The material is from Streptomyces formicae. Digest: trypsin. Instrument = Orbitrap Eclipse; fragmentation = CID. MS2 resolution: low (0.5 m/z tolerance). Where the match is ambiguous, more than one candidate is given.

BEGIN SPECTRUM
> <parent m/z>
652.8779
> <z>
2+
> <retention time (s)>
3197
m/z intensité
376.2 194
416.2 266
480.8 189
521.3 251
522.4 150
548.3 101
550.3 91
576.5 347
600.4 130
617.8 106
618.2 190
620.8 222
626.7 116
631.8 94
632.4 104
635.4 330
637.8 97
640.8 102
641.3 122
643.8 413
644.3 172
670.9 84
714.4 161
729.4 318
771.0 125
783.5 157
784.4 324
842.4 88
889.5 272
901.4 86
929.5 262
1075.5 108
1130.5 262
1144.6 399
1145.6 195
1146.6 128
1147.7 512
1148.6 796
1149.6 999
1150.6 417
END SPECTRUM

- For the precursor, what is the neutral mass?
  1303.741 Da, which is the difference m/z − 1.00728 multiplied by 2.

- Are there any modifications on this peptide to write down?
  Yes, it is modified: a TMTpro tag on the N-terminus.

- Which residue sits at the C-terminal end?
  Arginine, symbol R.

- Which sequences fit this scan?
  [+304.2071]-ASLPSEAVAR
Estimated confidence: 0.99

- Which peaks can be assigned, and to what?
  376.2 (b1) | 416.2 (y4) | 548.3 (a3) | 576.5 (b3) | 632.4 (y6) | 643.8 (precursor-H2O++) | 729.4 (y7) | 842.4 (y8) | 889.5 (b6) | 929.5 (y9) | 1130.5 (b9)